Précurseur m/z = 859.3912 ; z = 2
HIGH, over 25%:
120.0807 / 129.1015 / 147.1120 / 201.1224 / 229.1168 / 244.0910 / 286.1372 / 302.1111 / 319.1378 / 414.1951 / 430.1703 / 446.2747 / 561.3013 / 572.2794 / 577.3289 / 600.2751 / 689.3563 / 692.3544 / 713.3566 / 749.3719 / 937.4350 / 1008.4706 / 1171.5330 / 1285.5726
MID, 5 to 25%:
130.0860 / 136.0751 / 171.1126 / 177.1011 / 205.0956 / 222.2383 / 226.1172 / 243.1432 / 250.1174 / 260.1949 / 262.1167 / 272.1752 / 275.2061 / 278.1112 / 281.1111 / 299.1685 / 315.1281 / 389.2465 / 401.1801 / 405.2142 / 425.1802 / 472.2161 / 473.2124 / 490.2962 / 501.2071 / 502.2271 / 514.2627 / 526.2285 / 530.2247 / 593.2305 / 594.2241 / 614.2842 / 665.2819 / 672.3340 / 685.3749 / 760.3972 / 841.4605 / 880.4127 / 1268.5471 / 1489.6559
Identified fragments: 147.1120 [y(1) +K]; 275.2061 [y(2) +K]; 389.2465 [y(3) +N]; 490.2962 [y(4) +T]; 577.3289 [y(5) +S]; 692.3544 [y(6) +N[Deamidated]]; 749.3719 [y(7) +G]; 880.4127 [y(8) +M]; 937.4350 [y(9) +G]; 1008.4706 [y(10) +A]; 1171.5330 [y(11) +Y]; 1285.5726 [y(12) +N]; 1489.6559 [y(14) +GF]; 229.1168 [b(2) +VE]; 286.1372 [b(3) +G]; 129.1015 [y(1)-18]; 130.0860 [y(1)-17]; 1268.5471 [y(12)-17]; 530.2247 [b(5)-17]; 201.1224 [a(2)]; 177.1011 [GF-28 internal]; 205.0956 [GF internal]; 243.1432 [NK internal]; 250.1174 [NY-28 internal]; 262.1167 [FN internal]; 278.1112 [NY internal]; 319.1378 [GFN internal]; 425.1802 [FNY internal]; 120.0807 [imm. F]; 136.0751 [imm. Y]
Ranked matches:
#1 VEGFNYAGMGN[Deamidated]STNKK | 99%
PTMs: deamidation on N11; Molecular formula: C73H112N20O26S; Theoretical neutral mass: 1716.7777 Da; Share of listed intensity explained: 56%; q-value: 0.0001; Protein match: ATP-dependent RNA helicase A (Dhx9, O70133); Residues the ladder does not order: V1-E2

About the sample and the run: The specimen is from Mus musculus. Sample conditions: material: male germ cells; fraction: fraction 2. Proteins were cut into peptides with trypsin. Which instrument and fragmentation? Q Exactive HF and HCD.